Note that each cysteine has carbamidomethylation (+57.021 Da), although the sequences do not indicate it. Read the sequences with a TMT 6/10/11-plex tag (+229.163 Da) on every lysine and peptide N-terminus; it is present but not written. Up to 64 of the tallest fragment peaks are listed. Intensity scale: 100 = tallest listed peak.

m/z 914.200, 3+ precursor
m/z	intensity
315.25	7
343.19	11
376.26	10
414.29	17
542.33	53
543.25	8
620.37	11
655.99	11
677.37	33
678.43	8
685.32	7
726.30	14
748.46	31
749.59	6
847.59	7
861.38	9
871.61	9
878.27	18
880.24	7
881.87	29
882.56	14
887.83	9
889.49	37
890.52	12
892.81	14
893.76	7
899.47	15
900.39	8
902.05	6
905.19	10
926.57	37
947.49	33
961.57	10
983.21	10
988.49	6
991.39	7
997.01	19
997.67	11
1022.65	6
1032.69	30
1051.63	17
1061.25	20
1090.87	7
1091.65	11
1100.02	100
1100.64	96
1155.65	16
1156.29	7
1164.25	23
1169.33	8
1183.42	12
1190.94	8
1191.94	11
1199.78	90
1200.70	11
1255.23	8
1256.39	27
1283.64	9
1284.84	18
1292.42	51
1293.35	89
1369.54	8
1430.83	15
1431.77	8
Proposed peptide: IAQPSYPPARPASTLNVAGPFK
How sure: confident, 99%
Mods: only the fixed ones; Calculated mass: 2739.5478 Da; Bond coverage: 14 of 21; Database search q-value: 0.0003; Protein's organism: Homo sapiens
Interpreted peaks: a1 (315.25), b1 (343.19), y1 (376.26), b2 (414.29), b3 (542.33), b3 isotope (543.25), y3 (620.37), b10++ (655.99), y4 (677.37), y4 isotope (678.43), b5 (726.30), y5 (748.46), y5 isotope (749.59), y6 (847.59), y15++ (878.27), b6 (889.49), y16++ (926.57), b16++ (947.49), y7 (961.57), b17++ (997.01), b18++ (1032.69), y18++ (1051.63), b19++ (1061.25), y19++ (1100.02), y20++ (1164.25), b21++ (1183.42), y21++ (1199.78), y12 (1430.83), y12 isotope (1431.77)

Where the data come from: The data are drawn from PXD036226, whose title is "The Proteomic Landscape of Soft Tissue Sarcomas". The sample derives from Homo sapiens. FFPE deparaffinisation, heat lysis, FASP trypsin digestion, TMT 11-plex labelling with pooled reference (131C), high-pH reversed-phase fractionation into 10 fractions, nanoLC on C18 50 cm, Orbitrap Fusion Lumos SPS-MS3. The sample: material: formalin-fixed paraffin-embedded tumour tissue; clinical group: soft tissue sarcoma; mixed: 10 sarcoma patient samples plus pooled reference; fraction: high-pH fraction 04. Enzymatic digestion was performed using trypsin. The measurements used Orbitrap Fusion Lumos as the mass spectrometer and CID for fragmentation. Expect fragment mass errors of up to 0.5 m/z.